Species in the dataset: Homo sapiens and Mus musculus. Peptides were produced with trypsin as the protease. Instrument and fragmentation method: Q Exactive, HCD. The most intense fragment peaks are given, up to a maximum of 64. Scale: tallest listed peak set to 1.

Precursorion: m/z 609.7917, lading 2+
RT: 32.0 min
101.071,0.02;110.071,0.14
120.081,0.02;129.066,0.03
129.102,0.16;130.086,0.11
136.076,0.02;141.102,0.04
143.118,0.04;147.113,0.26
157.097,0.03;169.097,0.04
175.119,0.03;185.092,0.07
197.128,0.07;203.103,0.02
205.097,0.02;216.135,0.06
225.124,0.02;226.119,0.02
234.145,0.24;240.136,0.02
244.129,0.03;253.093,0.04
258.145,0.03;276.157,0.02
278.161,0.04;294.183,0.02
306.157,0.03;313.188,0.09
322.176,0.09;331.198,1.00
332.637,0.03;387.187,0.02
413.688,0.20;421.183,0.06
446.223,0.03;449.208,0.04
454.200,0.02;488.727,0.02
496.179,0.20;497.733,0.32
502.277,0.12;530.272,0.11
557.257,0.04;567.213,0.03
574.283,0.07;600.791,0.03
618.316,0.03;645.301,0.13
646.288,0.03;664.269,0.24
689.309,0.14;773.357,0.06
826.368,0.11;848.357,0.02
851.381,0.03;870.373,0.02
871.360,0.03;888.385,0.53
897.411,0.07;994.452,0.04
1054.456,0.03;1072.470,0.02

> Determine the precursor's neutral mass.
Mass (neutral) 1217.569 Da, computed as (m/z − 1.00728) × 2.

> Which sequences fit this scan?
[-17.0265]-QLPAHDQDPSK
Reliability: 0.99

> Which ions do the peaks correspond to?
101.071 imm(Q), 110.071 imm(H), 129.102 y1-H2O, 130.086 y1-NH3, 141.102 int PA-CO, 147.113 y1, 157.097 int PS-CO, 169.097 int PA, 185.092 int PS, 197.128 a2, 216.135 y2-H2O, 225.124 b2, 234.145 y2, 253.093 int HD, 294.183 a3, 306.157 int PAH, 313.188 y3-H2O, 322.176 b3, 331.198 y3, 387.187 b7++, 413.688 y7++, 421.183 int PAHD, 446.223 y4, 449.208 y8++, 488.727 y9-H2O++, 496.179 int HDQD, 497.733 y9++, 502.277 a5, 530.272 b5, 557.257 y5-NH3, 574.283 y5, 600.791 prec-H2O++, 645.301 b6, 664.269 int PAHDQD, 689.309 y6, 773.357 b7, 826.368 y7, 870.373 b8-H2O, 871.360 b8-NH3, 888.385 b8, 897.411 y8, 994.452 y9, 1054.456 b10-H2O, 1072.470 b10

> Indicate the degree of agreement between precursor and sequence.
Error +1.0 ppm vs. calculated m/z 609.7911.

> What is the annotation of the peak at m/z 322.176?
The ion at m/z 322.176 is b3, corresponding to the first 3 residues (QLP), charge 1+.

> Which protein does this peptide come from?
Testin (TES, Q9UGI8, Homo sapiens), residues 153 to 163; it is shared, with other genes numbering 2.

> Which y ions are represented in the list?
y1, y2, y3, y4, y5, y6, y7, y8 and y9.